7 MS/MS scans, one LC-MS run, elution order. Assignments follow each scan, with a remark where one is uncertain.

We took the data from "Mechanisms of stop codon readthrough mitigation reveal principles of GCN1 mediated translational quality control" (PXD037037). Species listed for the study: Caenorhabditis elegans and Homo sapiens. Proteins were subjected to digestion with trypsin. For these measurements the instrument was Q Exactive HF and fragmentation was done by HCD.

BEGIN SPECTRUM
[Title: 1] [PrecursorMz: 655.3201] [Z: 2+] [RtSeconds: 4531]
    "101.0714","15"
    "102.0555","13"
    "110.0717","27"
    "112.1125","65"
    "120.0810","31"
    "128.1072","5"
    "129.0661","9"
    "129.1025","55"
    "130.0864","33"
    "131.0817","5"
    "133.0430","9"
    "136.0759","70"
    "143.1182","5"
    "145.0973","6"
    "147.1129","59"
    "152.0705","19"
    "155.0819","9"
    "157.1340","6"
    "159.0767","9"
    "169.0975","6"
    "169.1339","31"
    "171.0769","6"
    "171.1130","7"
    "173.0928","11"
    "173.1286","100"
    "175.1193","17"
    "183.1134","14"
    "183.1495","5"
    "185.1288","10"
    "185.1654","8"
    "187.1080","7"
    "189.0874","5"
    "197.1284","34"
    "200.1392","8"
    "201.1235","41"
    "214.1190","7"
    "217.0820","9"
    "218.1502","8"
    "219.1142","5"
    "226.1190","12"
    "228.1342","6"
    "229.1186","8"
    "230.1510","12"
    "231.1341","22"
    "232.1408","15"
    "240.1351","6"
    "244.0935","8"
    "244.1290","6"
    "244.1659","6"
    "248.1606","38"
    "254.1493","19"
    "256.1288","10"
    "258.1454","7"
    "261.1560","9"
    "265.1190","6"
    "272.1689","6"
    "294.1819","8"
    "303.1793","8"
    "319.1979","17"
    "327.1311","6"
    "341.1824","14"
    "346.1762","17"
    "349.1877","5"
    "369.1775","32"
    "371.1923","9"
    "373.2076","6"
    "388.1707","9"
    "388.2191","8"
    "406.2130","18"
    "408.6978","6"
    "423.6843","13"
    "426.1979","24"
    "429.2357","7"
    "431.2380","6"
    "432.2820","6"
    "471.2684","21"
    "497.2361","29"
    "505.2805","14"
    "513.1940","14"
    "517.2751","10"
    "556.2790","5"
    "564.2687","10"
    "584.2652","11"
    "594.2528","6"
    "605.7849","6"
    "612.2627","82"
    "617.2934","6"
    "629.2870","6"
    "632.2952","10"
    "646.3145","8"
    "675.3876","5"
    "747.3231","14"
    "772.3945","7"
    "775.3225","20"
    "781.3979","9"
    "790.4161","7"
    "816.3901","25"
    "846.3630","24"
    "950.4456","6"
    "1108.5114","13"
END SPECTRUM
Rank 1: SIGTC(+57.02)DAVVGMAK isolated at M+1
Chance of being right: 99%
Other candidates: none
Fragment matches:
- y1, 147.11
- y2, 218.15
- y3, 349.19
- y4, 406.21
- y5, 505.28
- y7, 675.39
- y8, 790.42
- y9, 950.45
- y11, 1108.51
- b2, 201.12
- b3, 258.15
- y1-H2O, 129.10
- y1-NH3, 130.09
- y2-H2O, 200.14
- b2-H2O, 183.11
- b3-H2O, 240.14
- b4-H2O, 341.18
- a2, 173.13
- a3, 230.15
- imm. C(cam), 133.04

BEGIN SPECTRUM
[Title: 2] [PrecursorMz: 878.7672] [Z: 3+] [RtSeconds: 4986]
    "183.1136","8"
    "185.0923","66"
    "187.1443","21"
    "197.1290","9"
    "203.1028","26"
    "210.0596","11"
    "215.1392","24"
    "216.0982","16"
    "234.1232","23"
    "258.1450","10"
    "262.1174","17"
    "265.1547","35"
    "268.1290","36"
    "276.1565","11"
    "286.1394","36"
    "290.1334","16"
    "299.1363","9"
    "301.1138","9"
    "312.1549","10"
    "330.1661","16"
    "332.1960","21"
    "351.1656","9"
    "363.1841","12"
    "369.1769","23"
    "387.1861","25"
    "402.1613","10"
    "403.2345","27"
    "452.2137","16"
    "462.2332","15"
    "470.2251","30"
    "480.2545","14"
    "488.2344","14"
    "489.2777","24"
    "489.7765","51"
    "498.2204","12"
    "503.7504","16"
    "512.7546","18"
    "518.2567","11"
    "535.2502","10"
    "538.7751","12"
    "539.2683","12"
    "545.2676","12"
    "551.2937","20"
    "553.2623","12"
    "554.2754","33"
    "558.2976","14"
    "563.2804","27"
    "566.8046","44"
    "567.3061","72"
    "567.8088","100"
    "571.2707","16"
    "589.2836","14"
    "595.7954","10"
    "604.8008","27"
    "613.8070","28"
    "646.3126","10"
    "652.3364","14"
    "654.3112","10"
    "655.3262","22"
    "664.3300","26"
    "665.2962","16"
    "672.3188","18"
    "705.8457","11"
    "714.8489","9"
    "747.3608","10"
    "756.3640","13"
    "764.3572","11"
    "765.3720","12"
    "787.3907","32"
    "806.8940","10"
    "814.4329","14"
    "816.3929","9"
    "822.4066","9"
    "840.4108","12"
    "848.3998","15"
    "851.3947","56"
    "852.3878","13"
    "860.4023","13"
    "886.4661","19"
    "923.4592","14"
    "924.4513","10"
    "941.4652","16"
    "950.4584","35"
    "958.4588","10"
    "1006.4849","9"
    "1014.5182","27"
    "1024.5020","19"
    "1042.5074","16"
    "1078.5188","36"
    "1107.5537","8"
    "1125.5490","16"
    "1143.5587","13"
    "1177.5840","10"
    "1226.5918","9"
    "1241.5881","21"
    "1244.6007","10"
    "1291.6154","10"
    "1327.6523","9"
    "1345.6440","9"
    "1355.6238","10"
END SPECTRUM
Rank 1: ITGAHATSTTTTTTTTTTTTTTTNFV isolated at M+1
Chance of being right: 90%
Other candidates: none
Fragment matches:
- y2, 265.15
- b2, 215.14
- b5, 480.25
- b6, 551.29
- b7, 652.34
- b9, 840.41
- b10, 941.47
- b11, 1042.51
- b12, 1143.56
- b13, 1244.60
- b14, 1345.64
- y4-H2O, 462.23
- y5-H2O, 563.28
- y6-H2O, 664.33
- y7-H2O, 765.37
- b2-H2O, 197.13
- b9-H2O, 822.41
- b10-H2O, 923.46
- b11-H2O, 1024.50
- b11-H2O^2, 512.75
- b12-H2O, 1125.55
- b13-H2O, 1226.59
- b13-H2O^2, 613.81
- b14-H2O, 1327.65
- b15-H2O^2, 714.85
- a2, 187.14
- a11, 1014.52
- int TST, 290.13

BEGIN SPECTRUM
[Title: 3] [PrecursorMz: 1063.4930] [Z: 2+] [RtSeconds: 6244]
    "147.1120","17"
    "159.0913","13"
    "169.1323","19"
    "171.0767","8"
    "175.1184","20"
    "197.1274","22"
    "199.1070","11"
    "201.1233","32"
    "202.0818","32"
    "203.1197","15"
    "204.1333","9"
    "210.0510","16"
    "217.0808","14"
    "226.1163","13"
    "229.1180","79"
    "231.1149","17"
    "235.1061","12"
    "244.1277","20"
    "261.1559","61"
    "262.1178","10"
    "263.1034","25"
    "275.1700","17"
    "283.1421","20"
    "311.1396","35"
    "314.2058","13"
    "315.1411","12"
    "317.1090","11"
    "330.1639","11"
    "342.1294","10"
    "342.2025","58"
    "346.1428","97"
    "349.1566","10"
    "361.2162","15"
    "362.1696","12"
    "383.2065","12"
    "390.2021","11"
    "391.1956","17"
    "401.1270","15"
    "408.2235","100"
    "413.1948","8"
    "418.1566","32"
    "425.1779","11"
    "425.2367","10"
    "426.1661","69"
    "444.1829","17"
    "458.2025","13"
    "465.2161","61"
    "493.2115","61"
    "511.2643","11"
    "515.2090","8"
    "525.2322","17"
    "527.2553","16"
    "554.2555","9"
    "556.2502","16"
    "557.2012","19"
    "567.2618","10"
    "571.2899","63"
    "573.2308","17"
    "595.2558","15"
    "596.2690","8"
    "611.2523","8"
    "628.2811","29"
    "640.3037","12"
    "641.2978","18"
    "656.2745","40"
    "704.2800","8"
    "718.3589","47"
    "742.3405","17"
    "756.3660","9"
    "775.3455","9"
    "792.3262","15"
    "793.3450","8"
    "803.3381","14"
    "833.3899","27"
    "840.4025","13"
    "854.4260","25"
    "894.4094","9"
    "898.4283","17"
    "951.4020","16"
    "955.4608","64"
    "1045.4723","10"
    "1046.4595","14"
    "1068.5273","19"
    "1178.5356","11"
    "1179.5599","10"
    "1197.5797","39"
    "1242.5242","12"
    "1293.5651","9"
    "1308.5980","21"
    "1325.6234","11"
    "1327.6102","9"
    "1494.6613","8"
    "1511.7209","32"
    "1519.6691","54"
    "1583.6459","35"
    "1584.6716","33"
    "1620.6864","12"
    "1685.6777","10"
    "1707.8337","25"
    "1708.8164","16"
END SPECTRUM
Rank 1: NSDTPVWQEIGGVTNHDAGK isolated at M+1
Chance of being right: 90%
Other candidates: none
Fragment matches:
- y1, 147.11
- y2, 204.13
- y3, 275.17
- y4, 390.20
- y5, 527.26
- y6, 641.30
- y7, 742.34
- y9, 898.43
- y10, 955.46
- y11, 1068.53
- y12, 1197.58
- y13, 1325.62
- y14, 1511.72
- y14^2, 756.37
- y16, 1707.83
- y16^2, 854.43
- b2, 202.08
- b3, 317.11
- b4, 418.16
- b5, 515.21
- y12-H2O, 1179.56
- y13-NH3, 1308.60
- b4-NH3, 401.13
- b6-H2O, 596.27
- int PVW, 383.21
- int WQE, 444.18
- int PVWQ, 511.26
- int PVWQE, 640.30
- imm. W, 159.09

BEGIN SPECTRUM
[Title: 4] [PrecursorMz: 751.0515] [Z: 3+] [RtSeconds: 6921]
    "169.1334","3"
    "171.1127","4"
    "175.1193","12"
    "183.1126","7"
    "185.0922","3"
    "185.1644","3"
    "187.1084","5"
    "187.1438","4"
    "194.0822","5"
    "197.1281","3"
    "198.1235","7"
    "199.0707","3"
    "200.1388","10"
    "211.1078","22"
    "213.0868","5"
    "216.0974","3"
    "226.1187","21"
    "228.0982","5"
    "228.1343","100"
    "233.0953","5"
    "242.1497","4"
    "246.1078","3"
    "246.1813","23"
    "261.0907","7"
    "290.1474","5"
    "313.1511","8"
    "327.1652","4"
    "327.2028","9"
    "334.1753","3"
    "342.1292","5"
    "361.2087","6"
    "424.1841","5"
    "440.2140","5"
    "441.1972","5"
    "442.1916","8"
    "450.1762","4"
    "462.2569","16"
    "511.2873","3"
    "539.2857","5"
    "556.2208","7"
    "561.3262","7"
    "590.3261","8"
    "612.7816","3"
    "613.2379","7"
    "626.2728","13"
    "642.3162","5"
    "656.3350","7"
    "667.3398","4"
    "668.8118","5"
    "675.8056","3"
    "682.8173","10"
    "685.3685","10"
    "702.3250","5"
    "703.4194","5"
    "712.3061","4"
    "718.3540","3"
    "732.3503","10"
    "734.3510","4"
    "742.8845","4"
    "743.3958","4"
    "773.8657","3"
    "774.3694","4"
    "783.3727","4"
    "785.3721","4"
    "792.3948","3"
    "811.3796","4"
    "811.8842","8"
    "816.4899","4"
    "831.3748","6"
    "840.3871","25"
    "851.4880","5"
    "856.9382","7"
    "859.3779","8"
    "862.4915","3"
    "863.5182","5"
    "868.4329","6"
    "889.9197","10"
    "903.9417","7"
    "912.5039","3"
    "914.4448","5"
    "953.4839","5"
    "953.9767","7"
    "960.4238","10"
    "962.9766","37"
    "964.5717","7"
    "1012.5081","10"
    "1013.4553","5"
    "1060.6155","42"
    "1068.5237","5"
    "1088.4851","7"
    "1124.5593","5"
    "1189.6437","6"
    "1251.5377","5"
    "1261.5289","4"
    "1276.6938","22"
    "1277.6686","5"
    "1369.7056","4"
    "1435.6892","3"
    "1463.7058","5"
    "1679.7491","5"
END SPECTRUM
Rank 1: VQVPDEVDWRDTHLVTDVK
Chance of being right: 99%
Other candidates: none
Fragment matches:
- y2, 246.18
- y3, 361.21
- y4, 462.26
- y5, 561.33
- y11^2, 685.37
- y12^2, 742.88
- y14^2, 856.94
- y15^2, 914.44
- y16^2, 962.98
- y16^3, 642.32
- y17^2, 1012.51
- b2, 228.13
- b3, 327.20
- b5, 539.29
- y16-H2O^2, 953.98
- b2-NH3, 211.11
- a2, 200.14
- a5, 511.29
- int PDE, 342.13
- int QVPD, 440.21
- int VPDE, 441.20

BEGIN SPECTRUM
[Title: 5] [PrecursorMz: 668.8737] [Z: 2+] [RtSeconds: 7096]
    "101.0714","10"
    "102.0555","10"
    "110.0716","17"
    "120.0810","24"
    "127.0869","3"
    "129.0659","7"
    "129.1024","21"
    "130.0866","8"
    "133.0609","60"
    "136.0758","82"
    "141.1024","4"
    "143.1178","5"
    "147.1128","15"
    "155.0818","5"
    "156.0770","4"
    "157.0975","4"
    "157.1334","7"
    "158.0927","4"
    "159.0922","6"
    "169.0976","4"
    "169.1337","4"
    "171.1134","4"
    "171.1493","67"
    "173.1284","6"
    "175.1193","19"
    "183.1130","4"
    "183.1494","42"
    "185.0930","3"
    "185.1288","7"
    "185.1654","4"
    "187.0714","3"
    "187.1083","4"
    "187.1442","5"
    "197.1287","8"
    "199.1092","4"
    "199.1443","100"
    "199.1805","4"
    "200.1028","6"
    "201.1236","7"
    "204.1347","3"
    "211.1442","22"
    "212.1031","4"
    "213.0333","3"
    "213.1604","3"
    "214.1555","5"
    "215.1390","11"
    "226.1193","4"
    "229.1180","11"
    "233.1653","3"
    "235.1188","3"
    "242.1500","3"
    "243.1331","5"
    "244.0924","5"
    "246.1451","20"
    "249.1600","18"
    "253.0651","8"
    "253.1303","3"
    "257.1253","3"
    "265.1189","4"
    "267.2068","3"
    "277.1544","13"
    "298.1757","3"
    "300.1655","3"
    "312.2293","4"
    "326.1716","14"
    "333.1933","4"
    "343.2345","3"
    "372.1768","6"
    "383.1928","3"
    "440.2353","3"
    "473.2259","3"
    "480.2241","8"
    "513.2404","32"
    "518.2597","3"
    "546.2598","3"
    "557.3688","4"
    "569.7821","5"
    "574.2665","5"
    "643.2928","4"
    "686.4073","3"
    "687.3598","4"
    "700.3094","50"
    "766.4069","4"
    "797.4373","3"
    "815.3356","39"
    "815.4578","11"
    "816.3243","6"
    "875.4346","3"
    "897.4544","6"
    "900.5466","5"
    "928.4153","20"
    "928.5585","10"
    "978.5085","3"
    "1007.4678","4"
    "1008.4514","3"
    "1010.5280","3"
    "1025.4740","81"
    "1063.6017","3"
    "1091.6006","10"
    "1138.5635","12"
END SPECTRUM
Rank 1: KITTLEEIYLN
Chance of being right: 70%
Other candidates: none
Fragment matches:
- y1, 133.06
- y2, 246.15
- b3, 343.23
- b5, 557.37
- b6, 686.41
- b7, 815.46
- b9, 1091.60
- y2-NH3, 229.12
- b7-H2O, 797.44
- a9, 1063.60
- imm. E, 102.06
- imm. Y, 136.08

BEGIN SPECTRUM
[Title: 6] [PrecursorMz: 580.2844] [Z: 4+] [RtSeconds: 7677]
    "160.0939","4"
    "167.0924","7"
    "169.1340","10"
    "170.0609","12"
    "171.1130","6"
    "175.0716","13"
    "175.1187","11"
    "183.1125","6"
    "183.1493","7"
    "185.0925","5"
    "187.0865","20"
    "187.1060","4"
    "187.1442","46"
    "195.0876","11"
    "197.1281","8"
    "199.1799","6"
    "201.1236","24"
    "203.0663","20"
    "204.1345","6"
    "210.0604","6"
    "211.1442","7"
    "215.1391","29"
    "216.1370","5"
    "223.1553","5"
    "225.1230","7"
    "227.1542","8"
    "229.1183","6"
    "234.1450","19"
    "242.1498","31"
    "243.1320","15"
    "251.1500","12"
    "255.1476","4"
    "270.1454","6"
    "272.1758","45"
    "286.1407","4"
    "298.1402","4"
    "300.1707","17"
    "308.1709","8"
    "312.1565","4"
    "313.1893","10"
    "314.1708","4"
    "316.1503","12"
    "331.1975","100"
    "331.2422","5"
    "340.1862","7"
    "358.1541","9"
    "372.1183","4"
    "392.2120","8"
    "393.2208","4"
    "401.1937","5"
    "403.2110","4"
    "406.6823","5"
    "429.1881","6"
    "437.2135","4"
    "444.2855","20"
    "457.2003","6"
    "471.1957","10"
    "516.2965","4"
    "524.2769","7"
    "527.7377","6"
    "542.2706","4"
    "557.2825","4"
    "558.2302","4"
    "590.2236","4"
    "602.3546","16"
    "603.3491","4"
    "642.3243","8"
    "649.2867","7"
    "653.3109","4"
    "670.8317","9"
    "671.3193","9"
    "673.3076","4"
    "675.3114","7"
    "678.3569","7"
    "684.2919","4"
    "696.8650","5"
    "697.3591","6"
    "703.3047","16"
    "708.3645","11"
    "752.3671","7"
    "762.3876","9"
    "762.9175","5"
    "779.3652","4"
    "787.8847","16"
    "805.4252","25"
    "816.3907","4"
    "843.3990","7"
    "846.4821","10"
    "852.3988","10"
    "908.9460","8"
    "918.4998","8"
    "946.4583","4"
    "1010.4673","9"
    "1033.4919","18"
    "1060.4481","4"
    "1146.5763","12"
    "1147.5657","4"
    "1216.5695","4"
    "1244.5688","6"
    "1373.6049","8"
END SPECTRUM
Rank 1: LWSDLEAYGHLSSYDHLPSK
Chance of being right: 99%
Other candidates: none
Fragment matches:
- y2, 234.15
- y3, 331.20
- y4, 444.29
- y8, 946.46
- y9, 1033.49
- y10, 1146.58
- y11^2, 642.32
- y12^2, 670.83
- y13^2, 752.37
- y14^2, 787.88
- y15^2, 852.40
- y16^2, 908.95
- b2, 300.17
- y2-H2O, 216.14
- y3-H2O, 313.19
- y3-NH3, 314.17
- y6-H2O, 678.36
- y14-NH3^2, 779.37
- y15-H2O^2, 843.40
- a2, 272.18
- int SDL-H2O, 298.14
- int GHL, 308.17
- int SDL, 316.15
- int AYGH, 429.19

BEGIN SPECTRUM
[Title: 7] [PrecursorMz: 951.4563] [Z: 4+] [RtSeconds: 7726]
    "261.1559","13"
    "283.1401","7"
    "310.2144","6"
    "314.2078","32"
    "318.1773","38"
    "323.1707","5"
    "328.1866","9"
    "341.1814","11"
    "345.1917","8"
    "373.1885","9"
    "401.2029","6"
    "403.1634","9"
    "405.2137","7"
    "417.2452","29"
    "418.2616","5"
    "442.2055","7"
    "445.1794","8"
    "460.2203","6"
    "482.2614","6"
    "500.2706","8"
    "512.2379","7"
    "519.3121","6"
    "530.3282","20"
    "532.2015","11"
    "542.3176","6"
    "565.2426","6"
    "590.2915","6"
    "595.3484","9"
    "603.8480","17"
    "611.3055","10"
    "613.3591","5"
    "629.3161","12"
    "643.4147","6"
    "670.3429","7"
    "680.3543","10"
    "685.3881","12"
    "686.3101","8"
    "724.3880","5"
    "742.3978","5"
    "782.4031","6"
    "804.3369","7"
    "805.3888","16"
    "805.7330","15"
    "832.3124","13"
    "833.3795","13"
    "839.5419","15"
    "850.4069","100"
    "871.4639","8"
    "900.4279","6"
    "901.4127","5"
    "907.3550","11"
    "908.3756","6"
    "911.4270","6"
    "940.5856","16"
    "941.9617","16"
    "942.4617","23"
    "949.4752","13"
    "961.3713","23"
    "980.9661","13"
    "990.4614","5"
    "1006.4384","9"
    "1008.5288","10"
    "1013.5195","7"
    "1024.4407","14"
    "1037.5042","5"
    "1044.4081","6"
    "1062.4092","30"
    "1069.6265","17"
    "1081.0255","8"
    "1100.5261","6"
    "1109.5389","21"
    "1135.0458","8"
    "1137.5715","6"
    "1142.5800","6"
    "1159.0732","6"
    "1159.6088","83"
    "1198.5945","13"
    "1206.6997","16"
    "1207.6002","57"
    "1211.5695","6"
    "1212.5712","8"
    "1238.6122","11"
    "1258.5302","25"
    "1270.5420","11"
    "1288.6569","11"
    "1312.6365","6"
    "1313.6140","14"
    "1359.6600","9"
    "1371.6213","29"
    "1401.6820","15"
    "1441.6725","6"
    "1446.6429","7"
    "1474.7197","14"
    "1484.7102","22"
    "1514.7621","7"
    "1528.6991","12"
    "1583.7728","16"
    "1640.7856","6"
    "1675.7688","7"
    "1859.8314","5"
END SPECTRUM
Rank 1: IQYC(+57.02)N(+0.98)GTSVYTVPVGSLTDTEIYTEHSHQTTVAK isolated at M+2
Chance of being right: 90%
Other candidates: none
Fragment matches:
- y4, 418.26
- y5, 519.31
- y8, 871.46
- y9, 1008.53
- y10, 1137.57
- y11, 1238.61
- y12, 1401.68
- y13, 1514.76
- y17^2, 980.97
- y18^2, 1037.50
- y19^2, 1081.03
- y20^2, 1109.54
- y21^2, 1159.07
- y22^2, 1207.60
- y22^3, 805.39
- b3, 405.21
- b4, 565.24
- b9, 1024.44
- b15, 1640.79
- y11-NH3^2, 611.31
- y20-H2O^2, 1100.53
- y22-H2O^2, 1198.59
- b8-H2O, 907.36
- b9-H2O, 1006.44
- b11-H2O, 1270.54
- int PVGS, 341.18